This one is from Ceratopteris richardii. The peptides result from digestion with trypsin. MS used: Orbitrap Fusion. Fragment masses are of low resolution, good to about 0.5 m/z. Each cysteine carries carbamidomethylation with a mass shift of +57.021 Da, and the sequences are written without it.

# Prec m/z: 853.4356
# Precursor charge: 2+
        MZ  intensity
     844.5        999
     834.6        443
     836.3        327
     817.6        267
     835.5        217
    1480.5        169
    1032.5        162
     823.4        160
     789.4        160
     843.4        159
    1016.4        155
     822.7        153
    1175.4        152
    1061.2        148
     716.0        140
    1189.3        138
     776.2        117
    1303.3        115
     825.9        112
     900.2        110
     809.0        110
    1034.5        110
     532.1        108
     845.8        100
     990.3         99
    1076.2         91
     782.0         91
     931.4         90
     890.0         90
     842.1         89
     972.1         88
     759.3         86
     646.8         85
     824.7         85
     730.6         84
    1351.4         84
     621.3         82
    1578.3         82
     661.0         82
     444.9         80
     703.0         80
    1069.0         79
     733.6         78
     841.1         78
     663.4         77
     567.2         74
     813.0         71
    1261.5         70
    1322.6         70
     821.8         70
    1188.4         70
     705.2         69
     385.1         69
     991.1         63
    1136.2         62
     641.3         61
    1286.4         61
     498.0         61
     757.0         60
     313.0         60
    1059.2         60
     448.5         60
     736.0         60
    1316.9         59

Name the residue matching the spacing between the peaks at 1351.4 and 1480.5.
Gap of 129.1 observed, consistent with residue mass 129.0 for glutamate (E).

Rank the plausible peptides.
KPEYEETLALEQQK (0.99)

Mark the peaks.
844.5 → parent-18^2+
1480.5 → y12
789.4 → y13^2+
1061.2 → b9
716.0 → y6
776.2 → b6
1303.3 → b11
532.1 → y4
990.3 → b8
972.1 → b8-18
759.3 → b6-17
1351.4 → y11
1188.4 → y10
385.1 → y3-18
991.1 → b8 iso1
1286.4 → b11-17
1059.2 → y9

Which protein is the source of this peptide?
Uncharacterized protein (KP509_34G055000, A0A8T2QK62), residues 3467 to 3480.

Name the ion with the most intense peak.
What appears at m/z 844.5 is parent-18^2+, namely the whole peptide after loss of water.

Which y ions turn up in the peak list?
y4, y6, y9, y10, y11, y12 and y13.

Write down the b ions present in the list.
b6, b8, b9 and b11.